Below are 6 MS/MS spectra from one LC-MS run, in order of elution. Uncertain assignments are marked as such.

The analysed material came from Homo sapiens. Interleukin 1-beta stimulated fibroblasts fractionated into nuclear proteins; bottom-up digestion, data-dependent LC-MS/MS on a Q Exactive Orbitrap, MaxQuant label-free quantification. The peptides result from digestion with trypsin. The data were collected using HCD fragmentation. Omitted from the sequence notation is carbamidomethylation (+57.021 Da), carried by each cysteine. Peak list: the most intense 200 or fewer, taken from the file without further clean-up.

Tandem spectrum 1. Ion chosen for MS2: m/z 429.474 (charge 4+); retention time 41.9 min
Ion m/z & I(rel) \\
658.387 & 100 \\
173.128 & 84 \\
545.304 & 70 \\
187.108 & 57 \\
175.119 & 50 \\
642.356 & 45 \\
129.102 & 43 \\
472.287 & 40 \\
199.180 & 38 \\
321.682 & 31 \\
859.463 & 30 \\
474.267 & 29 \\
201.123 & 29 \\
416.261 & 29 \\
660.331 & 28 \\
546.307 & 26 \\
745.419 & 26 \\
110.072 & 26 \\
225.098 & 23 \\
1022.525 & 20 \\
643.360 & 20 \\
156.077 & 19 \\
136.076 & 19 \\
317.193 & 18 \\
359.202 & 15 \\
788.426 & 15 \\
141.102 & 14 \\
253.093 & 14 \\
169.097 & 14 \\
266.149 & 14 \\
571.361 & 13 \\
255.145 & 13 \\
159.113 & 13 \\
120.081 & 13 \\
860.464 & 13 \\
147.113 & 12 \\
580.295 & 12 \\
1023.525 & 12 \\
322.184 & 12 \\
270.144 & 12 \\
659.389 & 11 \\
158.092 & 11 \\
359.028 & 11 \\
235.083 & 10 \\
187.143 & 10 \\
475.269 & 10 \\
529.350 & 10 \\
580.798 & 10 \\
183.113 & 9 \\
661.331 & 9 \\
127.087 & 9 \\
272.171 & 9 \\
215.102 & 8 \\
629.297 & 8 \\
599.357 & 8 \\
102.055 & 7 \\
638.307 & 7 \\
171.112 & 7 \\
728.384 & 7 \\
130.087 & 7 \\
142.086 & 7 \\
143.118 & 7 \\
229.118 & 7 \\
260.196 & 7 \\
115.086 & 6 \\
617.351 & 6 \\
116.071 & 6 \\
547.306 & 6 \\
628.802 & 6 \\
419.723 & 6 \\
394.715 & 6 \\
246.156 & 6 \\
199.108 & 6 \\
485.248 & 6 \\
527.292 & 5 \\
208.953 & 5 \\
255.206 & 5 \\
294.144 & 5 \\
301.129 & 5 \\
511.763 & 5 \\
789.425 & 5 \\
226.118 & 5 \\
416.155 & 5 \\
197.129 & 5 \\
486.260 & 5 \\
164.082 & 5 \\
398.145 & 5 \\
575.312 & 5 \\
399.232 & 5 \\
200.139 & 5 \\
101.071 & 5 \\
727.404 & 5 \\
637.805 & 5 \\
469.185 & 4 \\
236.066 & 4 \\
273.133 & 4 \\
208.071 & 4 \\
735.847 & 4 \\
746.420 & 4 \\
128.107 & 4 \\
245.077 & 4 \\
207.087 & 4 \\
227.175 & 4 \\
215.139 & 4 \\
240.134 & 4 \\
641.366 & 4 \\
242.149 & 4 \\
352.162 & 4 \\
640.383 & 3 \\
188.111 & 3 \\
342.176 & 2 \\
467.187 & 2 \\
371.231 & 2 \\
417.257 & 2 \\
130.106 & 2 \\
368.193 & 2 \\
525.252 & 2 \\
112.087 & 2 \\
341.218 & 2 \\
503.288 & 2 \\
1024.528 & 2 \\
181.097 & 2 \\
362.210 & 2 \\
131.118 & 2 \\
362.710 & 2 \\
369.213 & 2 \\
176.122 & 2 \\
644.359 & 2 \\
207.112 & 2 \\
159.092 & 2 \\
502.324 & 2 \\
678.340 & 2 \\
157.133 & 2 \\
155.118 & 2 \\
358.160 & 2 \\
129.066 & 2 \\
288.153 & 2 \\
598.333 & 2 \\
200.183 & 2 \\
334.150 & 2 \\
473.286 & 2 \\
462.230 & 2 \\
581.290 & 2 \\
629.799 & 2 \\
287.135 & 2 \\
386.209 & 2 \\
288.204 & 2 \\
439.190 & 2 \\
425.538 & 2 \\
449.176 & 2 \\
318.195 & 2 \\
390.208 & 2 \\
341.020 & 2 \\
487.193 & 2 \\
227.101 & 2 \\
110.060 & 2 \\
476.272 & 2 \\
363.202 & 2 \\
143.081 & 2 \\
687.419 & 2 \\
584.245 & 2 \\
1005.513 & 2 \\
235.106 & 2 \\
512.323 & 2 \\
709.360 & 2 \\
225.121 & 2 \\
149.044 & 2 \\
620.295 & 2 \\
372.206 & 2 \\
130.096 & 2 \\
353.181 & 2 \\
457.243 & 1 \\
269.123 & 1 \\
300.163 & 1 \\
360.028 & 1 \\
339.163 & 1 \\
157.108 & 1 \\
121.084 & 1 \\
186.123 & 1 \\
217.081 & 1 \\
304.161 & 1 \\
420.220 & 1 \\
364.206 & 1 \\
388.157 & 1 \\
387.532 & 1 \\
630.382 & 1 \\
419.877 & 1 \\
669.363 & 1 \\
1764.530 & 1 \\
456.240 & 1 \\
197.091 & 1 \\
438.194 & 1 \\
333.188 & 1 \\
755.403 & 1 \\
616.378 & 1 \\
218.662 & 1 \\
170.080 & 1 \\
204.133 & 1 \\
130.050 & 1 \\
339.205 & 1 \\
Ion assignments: 175.12 is y1; 246.16 is y2; 317.19 is y3; 416.26 is y4; 545.30 is y5; 660.33 is y6; 788.43 is y7; 394.72 is y7^2; 859.46 is y8; 1022.53 is y9; 511.76 is y9^2; 580.30 is y10^2; 637.81 is y11^2; 425.54 is y11^3; 227.18 is b2; 157.11 is y1-18; 158.09 is y1-17; 300.16 is y3-17; 399.23 is y4-17; 527.29 is y5-18; 628.80 is y11-18^2; 629.30 is y11-17^2; 678.34 is y12-18^2; 735.85 is y13-18^2; 199.18 is a2; 242.15 is internal VAA; 352.16 is internal VN[Deamidated]H; 363.20 is internal YAK; 416.16 is internal N[Deamidated]HY; 467.19 is internal DVN[Deamidated]H; 487.19 is internal N[Deamidated]HYA; 102.06 is E immonium; 110.07 is H immonium; 112.09 is R-17 immonium; 136.08 is Y immonium; 176.12 is y1+i; 200.18 is a2+i; 318.20 is y3+i; 546.31 is y5+i; 547.31 is y5+2i; 580.80 is y10^2+i; 629.80 is y11-17^2+i; 661.33 is y6+i; 789.43 is y7+i; 860.46 is y8+i; 1023.53 is y9+i; 1024.53 is y9+2i
Candidate sequences: {"LIDVN[Deamidated]HYAKDEVAAR": "99%"}
Calculated mass: 1713.8686 Da
Residues whose order the peaks leave open: D3-V4

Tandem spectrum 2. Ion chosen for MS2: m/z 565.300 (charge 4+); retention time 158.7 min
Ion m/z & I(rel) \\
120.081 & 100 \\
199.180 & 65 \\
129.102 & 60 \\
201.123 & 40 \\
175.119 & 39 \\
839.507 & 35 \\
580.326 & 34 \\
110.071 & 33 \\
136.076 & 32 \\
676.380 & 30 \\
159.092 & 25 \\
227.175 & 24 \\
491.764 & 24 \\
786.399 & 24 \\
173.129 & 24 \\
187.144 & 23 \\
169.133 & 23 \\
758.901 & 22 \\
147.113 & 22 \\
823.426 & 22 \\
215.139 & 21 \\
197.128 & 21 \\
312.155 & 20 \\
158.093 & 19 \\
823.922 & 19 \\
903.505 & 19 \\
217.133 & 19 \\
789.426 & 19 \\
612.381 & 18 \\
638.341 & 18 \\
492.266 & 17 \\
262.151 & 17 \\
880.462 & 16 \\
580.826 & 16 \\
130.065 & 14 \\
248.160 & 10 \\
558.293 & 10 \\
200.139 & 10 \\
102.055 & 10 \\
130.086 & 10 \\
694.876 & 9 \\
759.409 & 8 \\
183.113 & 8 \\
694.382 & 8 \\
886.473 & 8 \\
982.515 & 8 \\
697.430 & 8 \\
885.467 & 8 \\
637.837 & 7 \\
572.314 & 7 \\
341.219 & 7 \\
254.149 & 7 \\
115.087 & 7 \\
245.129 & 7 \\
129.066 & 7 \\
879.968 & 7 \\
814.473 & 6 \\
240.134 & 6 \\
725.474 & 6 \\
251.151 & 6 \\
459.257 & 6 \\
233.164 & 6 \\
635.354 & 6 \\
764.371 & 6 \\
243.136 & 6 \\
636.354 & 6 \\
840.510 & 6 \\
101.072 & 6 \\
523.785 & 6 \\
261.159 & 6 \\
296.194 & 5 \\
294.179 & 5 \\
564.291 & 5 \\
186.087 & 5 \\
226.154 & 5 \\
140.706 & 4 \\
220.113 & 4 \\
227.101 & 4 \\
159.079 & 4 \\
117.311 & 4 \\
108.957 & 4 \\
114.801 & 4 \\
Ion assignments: 175.12 is y1; 262.15 is y2; 789.43 is y6; 459.26 is y7^2; 523.79 is y8^2; 580.33 is y9^2; 637.84 is y10^2; 694.38 is y11^2; 758.90 is y12^2; 823.43 is y13^2; 879.97 is y14^2; 158.09 is y1-17; 245.13 is y2-17; 159.08 is a2; 102.06 is E immonium; 580.83 is y9^2+i; 759.41 is y12^2+i; 823.92 is y13^2+i
Candidate sequences: {"N[Deamidated]ASILLEELDLEKLREESR": "50%", "NASILLEELDLEKLREESR as its M+1 isotope": "50%"}
Either deamidation, or the instrument picked a heavier isotope.

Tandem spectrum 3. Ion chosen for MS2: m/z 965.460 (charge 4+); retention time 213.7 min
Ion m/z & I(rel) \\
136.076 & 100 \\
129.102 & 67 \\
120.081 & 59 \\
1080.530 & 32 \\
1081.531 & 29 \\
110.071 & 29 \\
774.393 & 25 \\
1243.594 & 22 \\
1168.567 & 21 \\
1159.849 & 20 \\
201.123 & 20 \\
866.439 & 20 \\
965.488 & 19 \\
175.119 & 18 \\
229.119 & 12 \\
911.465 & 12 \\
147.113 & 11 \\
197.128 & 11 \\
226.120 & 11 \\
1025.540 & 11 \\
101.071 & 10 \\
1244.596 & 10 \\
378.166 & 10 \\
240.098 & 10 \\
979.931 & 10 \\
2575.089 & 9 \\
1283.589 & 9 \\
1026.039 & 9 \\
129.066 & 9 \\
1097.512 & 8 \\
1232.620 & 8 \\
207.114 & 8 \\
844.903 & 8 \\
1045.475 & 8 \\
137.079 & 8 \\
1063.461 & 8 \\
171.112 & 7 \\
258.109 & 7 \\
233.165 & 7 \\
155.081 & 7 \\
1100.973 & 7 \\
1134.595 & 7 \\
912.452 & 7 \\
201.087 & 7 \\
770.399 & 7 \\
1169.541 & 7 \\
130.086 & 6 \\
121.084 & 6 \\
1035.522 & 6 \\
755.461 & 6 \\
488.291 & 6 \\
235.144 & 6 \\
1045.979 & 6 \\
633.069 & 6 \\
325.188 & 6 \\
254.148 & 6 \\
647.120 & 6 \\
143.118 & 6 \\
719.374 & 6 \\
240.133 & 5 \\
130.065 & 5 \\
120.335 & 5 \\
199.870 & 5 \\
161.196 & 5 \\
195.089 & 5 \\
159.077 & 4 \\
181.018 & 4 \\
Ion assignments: 147.11 is y1; 774.39 is y7; 911.47 is y8; 1097.51 is y10; 1168.57 is y11; 1283.59 is y12; 844.90 is y15^2; 719.37 is b6; 866.44 is b7; 1080.53 is b9; 1243.59 is b10; 129.10 is y1-18; 130.09 is y1-17; 979.93 is y18-17^2; 226.12 is b2-17; 129.07 is internal AG; 143.12 is internal VA-28; 171.11 is internal VA; 195.09 is internal HG; 201.09 is internal EA; 201.12 is internal VE-28; 229.12 is internal VE; 240.10 is internal EQ-18; 258.11 is internal EQ; 378.17 is internal VDY; 101.07 is Q immonium; 110.07 is H immonium; 120.08 is F immonium; 136.08 is Y immonium; 121.08 is F immonium+i; 137.08 is Y immonium+i; 1081.53 is b9+i; 1244.60 is b10+i
Candidate sequences: {"KNIFESFVDYVAVEQLDGDNKYDAGEHGLQEAEK as its M+1 isotope": "85%"}
Calculated mass: 3856.8068 Da
Residues whose order the peaks leave open: K1-S6, V8-D9, V11-D19, N20-Y22, G25-E26, G28-E33

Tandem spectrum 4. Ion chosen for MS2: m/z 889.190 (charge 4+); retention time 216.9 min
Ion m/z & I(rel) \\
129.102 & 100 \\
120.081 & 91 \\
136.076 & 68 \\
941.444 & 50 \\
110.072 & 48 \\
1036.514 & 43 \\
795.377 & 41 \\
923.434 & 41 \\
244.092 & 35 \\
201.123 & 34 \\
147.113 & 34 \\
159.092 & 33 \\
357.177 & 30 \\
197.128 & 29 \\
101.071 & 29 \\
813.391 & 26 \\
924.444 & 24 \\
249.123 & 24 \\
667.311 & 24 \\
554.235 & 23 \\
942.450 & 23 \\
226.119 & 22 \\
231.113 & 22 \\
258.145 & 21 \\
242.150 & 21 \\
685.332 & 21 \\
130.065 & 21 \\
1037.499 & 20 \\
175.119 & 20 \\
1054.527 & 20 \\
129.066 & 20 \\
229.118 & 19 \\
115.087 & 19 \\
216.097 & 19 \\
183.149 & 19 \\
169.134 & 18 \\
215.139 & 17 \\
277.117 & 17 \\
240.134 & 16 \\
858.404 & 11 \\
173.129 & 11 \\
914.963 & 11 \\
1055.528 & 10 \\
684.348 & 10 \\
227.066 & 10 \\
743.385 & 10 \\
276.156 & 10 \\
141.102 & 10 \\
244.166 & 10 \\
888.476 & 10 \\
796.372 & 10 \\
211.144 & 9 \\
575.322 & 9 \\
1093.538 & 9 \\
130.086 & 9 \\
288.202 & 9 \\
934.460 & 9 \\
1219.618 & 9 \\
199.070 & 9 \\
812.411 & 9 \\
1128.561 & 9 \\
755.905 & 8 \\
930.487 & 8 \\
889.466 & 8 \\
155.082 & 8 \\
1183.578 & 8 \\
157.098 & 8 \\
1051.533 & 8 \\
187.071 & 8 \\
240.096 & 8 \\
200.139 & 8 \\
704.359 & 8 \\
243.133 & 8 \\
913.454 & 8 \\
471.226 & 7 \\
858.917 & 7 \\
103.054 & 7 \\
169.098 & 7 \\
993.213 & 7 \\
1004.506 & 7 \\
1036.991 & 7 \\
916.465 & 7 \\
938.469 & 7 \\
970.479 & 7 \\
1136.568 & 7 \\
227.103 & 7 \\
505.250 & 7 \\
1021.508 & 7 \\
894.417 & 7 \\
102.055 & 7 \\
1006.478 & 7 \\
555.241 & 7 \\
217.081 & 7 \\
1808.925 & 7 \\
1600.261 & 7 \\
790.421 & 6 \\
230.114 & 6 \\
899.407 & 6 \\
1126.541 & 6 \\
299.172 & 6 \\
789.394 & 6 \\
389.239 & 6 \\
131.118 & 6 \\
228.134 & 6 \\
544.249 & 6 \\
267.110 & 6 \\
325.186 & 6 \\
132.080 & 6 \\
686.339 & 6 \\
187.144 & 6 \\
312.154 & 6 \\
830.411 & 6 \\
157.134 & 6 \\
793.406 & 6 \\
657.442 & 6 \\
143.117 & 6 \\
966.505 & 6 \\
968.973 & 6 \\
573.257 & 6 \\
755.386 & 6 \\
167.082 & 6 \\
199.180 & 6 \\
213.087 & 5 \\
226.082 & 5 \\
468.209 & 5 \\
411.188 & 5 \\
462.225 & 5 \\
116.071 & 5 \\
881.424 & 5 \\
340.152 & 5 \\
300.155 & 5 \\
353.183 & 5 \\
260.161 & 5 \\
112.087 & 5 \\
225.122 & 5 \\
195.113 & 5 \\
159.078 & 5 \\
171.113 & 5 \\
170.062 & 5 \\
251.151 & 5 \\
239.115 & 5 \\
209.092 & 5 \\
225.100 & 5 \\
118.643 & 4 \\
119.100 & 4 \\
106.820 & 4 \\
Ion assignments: 147.11 is y1; 276.16 is y2; 389.24 is y3; 575.32 is y4; 704.36 is y5; 1004.51 is y8; 1219.62 is y10; 743.39 is y12^2; 858.40 is y14^2; 914.96 is y15^2; 1036.51 is y17^2; 1128.56 is y19^2; 277.12 is b2; 685.33 is b6; 813.39 is b7; 941.44 is b8; 471.23 is b8^2; 1054.53 is b9; 129.10 is y1-18; 130.09 is y1-17; 258.15 is y2-18; 970.48 is y16-18^2; 554.24 is b5-18; 667.31 is b6-18; 795.38 is b7-18; 923.43 is b8-18; 462.23 is b8-18^2; 1037.50 is b9-17; 789.39 is b14-18^2; 102.06 is a1; 249.12 is a2; 913.45 is a8; 187.07 is internal DA; 187.14 is internal LT-28; 197.13 is internal LT-18; 200.14 is internal KA; 215.14 is internal LT; 216.10 is internal QD-28; 225.10 is internal SH; 225.12 is internal EL-18; 228.13 is internal LN; 230.11 is internal TQ; 239.12 is internal EH-28; 242.15 is internal LQ; 243.13 is internal EL; 244.09 is internal QD; 251.15 is internal HL; 267.11 is internal EH; 299.17 is internal ALN; 300.16 is internal DAL; 357.18 is internal LQD; 101.07 is Q immonium; 110.07 is H immonium; 120.08 is F immonium; 159.09 is W immonium; 555.24 is b5-18+i; 686.34 is b6+i; 924.44 is b8-18+i; 942.45 is b8+i; 1055.53 is b9+i
Candidate sequences: {"EFASHLQQLQDALNELTEEHSKATQEWLEK as its M+1 isotope": "75%", "EFASHLQQLQDALN[Deamidated]ELTEEHSKATQEWLEK": "10%"}
Either deamidation, or the instrument picked a heavier isotope.

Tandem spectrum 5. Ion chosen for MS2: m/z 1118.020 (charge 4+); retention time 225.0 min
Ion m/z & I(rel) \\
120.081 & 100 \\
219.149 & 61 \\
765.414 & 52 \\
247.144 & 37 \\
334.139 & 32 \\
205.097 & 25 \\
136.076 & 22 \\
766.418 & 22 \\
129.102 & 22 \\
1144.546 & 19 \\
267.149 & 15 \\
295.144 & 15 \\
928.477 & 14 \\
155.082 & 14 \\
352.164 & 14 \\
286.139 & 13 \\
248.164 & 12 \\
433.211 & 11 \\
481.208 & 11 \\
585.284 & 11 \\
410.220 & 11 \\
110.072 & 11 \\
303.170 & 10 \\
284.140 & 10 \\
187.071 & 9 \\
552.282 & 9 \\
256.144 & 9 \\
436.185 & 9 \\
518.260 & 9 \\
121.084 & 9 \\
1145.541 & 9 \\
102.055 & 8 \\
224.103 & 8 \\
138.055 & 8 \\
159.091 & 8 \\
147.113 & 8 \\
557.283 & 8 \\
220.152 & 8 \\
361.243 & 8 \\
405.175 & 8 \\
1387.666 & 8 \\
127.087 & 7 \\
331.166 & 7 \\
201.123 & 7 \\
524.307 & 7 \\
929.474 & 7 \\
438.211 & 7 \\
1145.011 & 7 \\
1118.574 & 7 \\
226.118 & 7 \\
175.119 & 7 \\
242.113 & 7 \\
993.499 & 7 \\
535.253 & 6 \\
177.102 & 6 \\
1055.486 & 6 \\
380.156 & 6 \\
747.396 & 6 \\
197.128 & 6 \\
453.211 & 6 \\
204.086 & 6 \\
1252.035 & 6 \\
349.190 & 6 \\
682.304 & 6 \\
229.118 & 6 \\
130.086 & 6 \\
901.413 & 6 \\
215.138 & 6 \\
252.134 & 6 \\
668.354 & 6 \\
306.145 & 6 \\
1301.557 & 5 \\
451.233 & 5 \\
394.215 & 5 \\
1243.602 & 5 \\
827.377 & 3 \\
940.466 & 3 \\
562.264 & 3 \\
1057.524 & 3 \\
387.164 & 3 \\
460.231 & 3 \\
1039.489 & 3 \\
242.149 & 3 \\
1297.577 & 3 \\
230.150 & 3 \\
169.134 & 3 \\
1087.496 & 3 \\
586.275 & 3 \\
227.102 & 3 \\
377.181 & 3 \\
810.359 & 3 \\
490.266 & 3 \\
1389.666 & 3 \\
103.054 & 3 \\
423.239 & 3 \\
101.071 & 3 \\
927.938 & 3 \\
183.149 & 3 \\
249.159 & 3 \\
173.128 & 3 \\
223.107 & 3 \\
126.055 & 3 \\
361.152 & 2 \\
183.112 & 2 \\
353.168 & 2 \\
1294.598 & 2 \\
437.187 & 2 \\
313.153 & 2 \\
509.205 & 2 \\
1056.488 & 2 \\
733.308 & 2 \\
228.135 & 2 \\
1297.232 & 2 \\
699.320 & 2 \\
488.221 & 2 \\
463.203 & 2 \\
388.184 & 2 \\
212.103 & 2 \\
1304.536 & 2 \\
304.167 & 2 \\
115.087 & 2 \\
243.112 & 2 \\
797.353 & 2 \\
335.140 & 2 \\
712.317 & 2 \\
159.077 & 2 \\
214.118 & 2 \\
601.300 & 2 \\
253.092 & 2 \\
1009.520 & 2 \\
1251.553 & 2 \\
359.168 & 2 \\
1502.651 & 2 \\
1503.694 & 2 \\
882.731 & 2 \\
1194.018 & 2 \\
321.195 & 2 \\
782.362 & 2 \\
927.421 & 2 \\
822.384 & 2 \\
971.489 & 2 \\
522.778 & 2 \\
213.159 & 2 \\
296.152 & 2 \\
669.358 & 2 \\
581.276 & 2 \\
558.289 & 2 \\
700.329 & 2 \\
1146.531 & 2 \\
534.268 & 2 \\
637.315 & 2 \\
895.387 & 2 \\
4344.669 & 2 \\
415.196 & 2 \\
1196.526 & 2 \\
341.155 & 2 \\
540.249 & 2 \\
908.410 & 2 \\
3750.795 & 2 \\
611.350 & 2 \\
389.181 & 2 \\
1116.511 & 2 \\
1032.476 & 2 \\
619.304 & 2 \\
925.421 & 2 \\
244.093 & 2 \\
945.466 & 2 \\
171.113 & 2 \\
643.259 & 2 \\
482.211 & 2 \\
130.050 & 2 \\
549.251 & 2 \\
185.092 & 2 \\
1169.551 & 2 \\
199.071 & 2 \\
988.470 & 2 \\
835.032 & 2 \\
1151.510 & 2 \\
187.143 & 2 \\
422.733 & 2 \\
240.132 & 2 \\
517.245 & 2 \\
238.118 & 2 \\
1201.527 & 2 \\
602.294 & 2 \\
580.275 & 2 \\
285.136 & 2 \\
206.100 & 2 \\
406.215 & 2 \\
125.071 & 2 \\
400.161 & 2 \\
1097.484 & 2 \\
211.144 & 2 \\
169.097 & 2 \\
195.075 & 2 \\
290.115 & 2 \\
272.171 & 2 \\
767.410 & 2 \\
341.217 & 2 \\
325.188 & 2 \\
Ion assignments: 147.11 is y1; 248.16 is y2; 361.24 is y3; 524.31 is y4; 668.35 is y6; 765.41 is y7; 928.48 is y8; 1057.52 is y9; 1144.55 is y10; 1243.60 is y11; 1387.67 is y13; 927.42 is y17^2; 1294.60 is y24^2; 247.14 is b2; 394.22 is b3; 451.23 is b4; 580.28 is b5; 129.10 is y1-18; 130.09 is y1-17; 230.15 is y2-18; 747.40 is y7-18; 1039.49 is y9-18; 562.26 is b5-18; 219.15 is a2; 423.24 is a4; 552.28 is a5; 127.09 is internal PG-28; 155.08 is internal PG; 159.08 is internal GE-28; 177.10 is internal FG-28; 187.07 is internal GE; 187.14 is internal LT-28; 197.13 is internal LT-18; 201.12 is internal LD-28; 205.10 is internal FG; 215.14 is internal LT; 224.10 is internal PGS-18; 227.10 is internal EP; 229.12 is internal LD; 242.11 is internal PGS; 242.15 is internal QL; 252.13 is internal PGP; 253.09 is internal HD; 256.14 is internal PW-28; 267.15 is internal FF-28; 284.14 is internal PW; 285.14 is internal FH; 295.14 is internal FF; 334.14 is internal FGE; 352.16 is internal FFG; 400.16 is internal FHD; 405.18 is internal YPGS; 438.21 is internal PGPW; 481.21 is internal FFGE; 518.26 is internal PGSYL; 585.28 is internal PGPWF; 619.30 is internal PGSYLT; 699.32 is internal PGPWFN; 101.07 is Q immonium; 102.06 is E immonium; 110.07 is H immonium; 120.08 is F immonium; 136.08 is Y immonium; 159.09 is W immonium; 121.08 is F immonium+i; 206.10 is internal FG+i; 220.15 is a2+i; 335.14 is internal FGE+i; 353.17 is internal FFG+i; 482.21 is internal FFGE+i; 581.28 is b5+i; 669.36 is y6+i; 700.33 is internal PGPWFN+i; 766.42 is y7+i; 929.47 is y8+i; 1145.54 is y10+i
Candidate sequences: {"VFFGEPGPWFNQLDMDGDKTSVFHDVDGSVSEYPGSYLTK as its M+1 isotope": "90%"}
Calculated mass: 4467.0318 Da
Residues whose order the peaks leave open: V1-F2, P6-D16, G17-F23, H24-D27, G28-S29, G35-S36

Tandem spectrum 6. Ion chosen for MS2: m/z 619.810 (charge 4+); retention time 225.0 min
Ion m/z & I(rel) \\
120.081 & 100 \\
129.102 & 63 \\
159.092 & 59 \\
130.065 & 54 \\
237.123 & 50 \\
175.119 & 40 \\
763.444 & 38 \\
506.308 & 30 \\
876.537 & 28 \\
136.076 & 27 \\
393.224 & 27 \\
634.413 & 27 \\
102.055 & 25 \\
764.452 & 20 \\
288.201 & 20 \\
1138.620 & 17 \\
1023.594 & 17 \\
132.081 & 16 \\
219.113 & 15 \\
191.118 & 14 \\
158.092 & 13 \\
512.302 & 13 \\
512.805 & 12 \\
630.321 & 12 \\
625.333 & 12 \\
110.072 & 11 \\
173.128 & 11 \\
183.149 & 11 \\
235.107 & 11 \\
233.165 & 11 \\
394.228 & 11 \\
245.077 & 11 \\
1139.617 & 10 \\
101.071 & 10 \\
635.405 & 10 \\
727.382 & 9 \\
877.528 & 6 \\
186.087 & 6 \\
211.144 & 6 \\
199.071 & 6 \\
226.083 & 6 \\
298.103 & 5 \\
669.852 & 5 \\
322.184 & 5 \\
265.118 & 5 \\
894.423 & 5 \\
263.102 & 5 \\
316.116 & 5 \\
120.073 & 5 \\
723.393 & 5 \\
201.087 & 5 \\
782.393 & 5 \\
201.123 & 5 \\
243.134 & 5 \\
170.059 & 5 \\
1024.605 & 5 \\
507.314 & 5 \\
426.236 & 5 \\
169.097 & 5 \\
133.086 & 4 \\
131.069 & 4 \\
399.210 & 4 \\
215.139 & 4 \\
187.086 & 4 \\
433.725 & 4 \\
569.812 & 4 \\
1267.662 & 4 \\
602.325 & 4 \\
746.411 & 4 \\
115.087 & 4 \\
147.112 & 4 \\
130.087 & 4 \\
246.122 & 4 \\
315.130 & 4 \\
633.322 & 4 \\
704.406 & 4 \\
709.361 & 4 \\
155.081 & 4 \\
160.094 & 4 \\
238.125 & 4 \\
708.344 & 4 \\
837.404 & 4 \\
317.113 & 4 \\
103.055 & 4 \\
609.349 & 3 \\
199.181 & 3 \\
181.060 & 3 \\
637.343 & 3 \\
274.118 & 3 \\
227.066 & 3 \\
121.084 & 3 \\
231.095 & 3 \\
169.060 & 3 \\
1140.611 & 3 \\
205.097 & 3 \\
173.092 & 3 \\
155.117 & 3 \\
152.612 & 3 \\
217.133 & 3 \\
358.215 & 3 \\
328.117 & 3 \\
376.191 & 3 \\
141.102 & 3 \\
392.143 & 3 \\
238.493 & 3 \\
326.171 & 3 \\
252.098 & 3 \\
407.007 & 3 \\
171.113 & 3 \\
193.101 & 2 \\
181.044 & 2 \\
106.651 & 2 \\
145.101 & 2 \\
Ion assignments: 175.12 is y1; 322.18 is y2; 393.22 is y3; 506.31 is y4; 763.44 is y6; 876.54 is y7; 1023.59 is y8; 512.30 is y8^2; 1138.62 is y9; 569.81 is y9^2; 1267.66 is y10; 669.85 is y11^2; 265.12 is b2; 708.34 is b6; 894.42 is b7; 158.09 is y1-17; 746.41 is y6-17; 625.33 is y10-18^2; 782.39 is y13-18^2; 376.19 is b3-17; 237.12 is a2; 173.09 is internal AE-28; 186.09 is internal NA; 191.12 is internal AF-28; 201.09 is internal AE; 215.14 is internal LE-28; 219.11 is internal AF; 227.07 is internal ED-18; 235.11 is internal DF-28; 243.13 is internal LE; 245.08 is internal ED; 246.12 is internal SW-28; 263.10 is internal DF; 274.12 is internal SW; 298.10 is internal AED-18; 315.13 is internal ENA; 316.12 is internal AED; 392.14 is internal EDF; 102.06 is E immonium; 120.08 is F immonium; 136.08 is Y immonium; 159.09 is W immonium; 121.08 is F immonium+i; 160.09 is W immonium+i; 238.13 is a2+i; 394.23 is y3+i; 507.31 is y4+i; 512.81 is y8^2+i; 764.45 is y6+i; 1024.61 is y8+i; 1139.62 is y9+i; 1140.61 is y9+2i
Candidate sequences: {"TYKIDSWENAEDFLEKLAFR as its M+1 isotope": "85%"}
Calculated mass: 2474.2118 Da
Residues whose order the peaks leave open: T1-Y2, K3-S6, E8-N9, E15-K16